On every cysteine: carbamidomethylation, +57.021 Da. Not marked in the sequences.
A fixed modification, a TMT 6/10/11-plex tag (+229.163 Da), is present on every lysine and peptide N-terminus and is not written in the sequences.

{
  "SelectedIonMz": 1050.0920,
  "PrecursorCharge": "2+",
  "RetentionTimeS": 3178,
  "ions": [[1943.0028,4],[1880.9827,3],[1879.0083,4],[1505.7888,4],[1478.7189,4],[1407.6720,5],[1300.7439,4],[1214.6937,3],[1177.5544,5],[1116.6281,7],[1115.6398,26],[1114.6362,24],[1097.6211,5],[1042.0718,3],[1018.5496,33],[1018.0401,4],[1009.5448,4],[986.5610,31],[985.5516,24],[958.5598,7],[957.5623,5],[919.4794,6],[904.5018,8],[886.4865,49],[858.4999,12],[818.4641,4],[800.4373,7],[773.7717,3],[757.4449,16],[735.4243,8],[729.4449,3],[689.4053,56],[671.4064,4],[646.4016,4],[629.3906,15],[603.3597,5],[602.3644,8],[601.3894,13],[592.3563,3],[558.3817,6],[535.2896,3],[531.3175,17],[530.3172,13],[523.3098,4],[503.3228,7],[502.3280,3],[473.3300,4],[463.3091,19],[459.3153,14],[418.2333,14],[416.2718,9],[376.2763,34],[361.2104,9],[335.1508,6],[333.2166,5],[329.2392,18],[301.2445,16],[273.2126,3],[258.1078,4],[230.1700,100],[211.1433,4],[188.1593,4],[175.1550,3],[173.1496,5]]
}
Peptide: VSGGVQEVPLSQPESK, 99%
PTMs: only the fixed ones
Error: +0.9 ppm
Explained intensity: 62%
Cleavages seen: 12 of 15
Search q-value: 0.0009
Taxon: Mus musculus
Neutral mass: 2098.169 Da
Cleavage: one end was not made by the enzyme
Stretches of unproven order: P9-L10, S11-Q12
Ion assignments:
int(PL): 211.1433
tag ion: 230.1700
int(QE): 258.1078
a1: 301.2445
b1: 329.2392
y1: 376.2763
b2: 416.2718
y2: 463.3091
b4: 530.3172
y3: 592.3563
a5: 601.3894
b5: 629.3906
y4: 689.4053
a6: 729.4449
b6: 757.4449
y5-NH3: 800.4373
b7: 886.4865
y6: 904.5018
a8: 957.5623
b8: 985.5516
y8-NH3: 1097.6211
y8: 1114.6362
y8 iso1: 1115.6398

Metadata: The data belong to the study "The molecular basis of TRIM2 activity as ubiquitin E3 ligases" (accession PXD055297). The study covers Homo sapiens and Mus musculus. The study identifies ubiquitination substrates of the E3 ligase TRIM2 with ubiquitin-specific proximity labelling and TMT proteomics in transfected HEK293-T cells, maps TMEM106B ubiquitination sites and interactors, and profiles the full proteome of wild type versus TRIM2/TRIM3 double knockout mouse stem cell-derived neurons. Experimental condition: method: TMT isobaric labelling, high pH reversed-phase fractionation, nanoLC-MS/MS DDA; fraction: fraction 10. Proteins were digested with trypsin. The data were collected using HCD fragmentation.